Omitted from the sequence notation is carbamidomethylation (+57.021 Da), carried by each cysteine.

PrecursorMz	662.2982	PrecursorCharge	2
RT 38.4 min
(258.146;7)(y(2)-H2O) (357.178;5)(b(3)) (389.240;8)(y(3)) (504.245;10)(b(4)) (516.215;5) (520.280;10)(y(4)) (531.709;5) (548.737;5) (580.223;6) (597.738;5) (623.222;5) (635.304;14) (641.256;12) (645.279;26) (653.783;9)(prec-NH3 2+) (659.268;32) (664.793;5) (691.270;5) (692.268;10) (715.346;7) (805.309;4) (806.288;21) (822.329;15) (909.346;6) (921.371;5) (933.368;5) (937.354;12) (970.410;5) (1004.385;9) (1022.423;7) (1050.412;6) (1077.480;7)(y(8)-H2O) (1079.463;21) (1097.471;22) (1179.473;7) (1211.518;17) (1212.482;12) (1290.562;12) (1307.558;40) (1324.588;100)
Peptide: IDQFYDMIEK and a sodium ion in place of a proton (+21.982 Da), position not fixed by the fragments (prob. 40%)

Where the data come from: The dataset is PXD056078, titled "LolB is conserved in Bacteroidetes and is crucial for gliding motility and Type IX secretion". The analysed material came from Flavobacterium johnsoniae. The peptides come from proteins digested with trypsin. Analysis was carried out on timsTOF Pro.